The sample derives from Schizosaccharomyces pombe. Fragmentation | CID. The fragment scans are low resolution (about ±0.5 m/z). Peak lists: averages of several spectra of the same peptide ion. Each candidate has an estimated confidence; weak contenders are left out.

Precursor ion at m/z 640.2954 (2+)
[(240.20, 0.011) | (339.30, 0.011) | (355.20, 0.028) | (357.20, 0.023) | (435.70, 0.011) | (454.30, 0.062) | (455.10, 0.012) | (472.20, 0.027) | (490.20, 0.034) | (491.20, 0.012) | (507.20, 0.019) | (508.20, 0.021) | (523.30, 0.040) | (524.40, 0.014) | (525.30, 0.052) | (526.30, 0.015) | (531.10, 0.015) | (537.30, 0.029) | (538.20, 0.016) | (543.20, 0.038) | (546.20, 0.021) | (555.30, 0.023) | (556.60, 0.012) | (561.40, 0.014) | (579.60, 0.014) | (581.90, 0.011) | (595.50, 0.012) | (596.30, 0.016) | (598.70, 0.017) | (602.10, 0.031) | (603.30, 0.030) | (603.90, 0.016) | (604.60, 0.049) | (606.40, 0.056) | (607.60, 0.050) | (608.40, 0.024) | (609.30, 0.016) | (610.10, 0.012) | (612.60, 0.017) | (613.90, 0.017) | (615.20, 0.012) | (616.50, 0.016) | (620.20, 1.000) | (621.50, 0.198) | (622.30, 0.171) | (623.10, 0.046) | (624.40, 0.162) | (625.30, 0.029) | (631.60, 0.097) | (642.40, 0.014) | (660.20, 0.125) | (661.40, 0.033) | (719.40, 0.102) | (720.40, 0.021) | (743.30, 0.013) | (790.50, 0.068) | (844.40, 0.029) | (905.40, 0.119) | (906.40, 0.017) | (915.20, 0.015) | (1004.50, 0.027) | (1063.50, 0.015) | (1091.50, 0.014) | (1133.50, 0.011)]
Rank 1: STSVDAVPNM[+15.9949]DK 0.99
Modified residues: oxidation on M10; Molecular formula: C51H86N14O22S; Theoretical neutral mass: 1278.5762 Da; Source protein: Phosphatidylethanolamine N-methyltransferase (cho2, O74787); Residues: 19-30; Species: Schizosaccharomyces pombe
Fragment annotation:
y4 523.30
y5 +P 620.20
y6 +V 719.40
y7 +A 790.50
y8 +D 905.40
y9 +V 1004.50
y10^2 +S 546.20
b5 490.20
b7 +AV 660.20
b4-18 357.20
b5-18 472.20
b6-18 543.20
p-18^2 631.60
b5 isotope 491.20
y4 isotope 524.40
y6 isotope 720.40
y8 isotope 906.40